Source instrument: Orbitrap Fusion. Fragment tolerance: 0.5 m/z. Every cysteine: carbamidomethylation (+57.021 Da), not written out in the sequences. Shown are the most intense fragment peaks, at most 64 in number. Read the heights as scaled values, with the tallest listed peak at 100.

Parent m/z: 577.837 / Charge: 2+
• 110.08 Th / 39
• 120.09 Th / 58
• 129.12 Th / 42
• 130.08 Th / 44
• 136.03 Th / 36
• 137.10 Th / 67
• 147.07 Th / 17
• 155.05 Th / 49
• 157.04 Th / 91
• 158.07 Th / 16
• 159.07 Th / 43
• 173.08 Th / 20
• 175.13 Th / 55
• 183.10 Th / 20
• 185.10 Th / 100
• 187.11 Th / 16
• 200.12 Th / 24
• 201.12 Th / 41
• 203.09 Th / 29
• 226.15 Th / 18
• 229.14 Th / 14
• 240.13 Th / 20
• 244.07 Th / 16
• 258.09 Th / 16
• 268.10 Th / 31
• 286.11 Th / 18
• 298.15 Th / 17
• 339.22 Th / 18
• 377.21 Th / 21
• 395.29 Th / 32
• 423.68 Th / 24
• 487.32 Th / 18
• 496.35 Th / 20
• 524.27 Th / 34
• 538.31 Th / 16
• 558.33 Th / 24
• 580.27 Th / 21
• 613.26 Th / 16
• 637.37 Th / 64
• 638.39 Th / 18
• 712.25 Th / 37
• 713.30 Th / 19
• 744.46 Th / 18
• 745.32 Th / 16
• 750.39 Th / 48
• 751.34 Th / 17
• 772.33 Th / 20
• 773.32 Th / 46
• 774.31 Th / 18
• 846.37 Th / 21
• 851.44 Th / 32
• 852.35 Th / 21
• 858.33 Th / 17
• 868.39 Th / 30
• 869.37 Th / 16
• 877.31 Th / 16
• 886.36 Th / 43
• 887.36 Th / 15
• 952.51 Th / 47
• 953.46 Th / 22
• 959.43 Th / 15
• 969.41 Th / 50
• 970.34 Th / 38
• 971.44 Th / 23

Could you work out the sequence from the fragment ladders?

A precursor at m/z 577.837 with charge 2+ means a neutral mass of 1153.659 Da.

Stepping through the y ions from the C-terminus, beginning from water plus a proton (19.018):
y? 185.10: +166.08 = a stretch of undetermined residues
y? 298.15: +113.05 = L/I
y? 395.29: +97.14 = P
y? 524.27: +128.98 = E
y? 637.37: +113.10 = L/I
y? 750.39: +113.02 = L/I
y? 851.44: +101.05 = T
y? 952.51: +101.07 = T
Subtracting the last y ion from MH+: 202.16 = perhaps A + M, or D + S, or T + T (order unknown)

Sequence with mass gaps: <gap 202.16>TTLLEPL<gap 166.08>. Mass does not tell L from I, so L stands for either.

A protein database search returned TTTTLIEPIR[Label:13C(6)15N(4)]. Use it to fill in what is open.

- TT: calculated 202.095, observed 202.16
- R[Label:13C(6)15N(4)]: calculated 166.109, observed 166.08
Calculated mass 1153.658 Da; observed 1153.659 Da.

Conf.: 0.99
What each peak is:
175.13,a2+
185.10,y1+
203.09,b2+
286.11,b3-H2O+
298.15,y2+
377.21,y3-H2O+ or a4+
395.29,y3+
524.27,y4+
613.26,b6-H2O+
637.37,y5+
638.39,y5+ isotope
750.39,y6+
751.34,y6+ isotope
851.44,y7+
852.35,y7+ isotope
952.51,y8+
953.46,y8+ isotope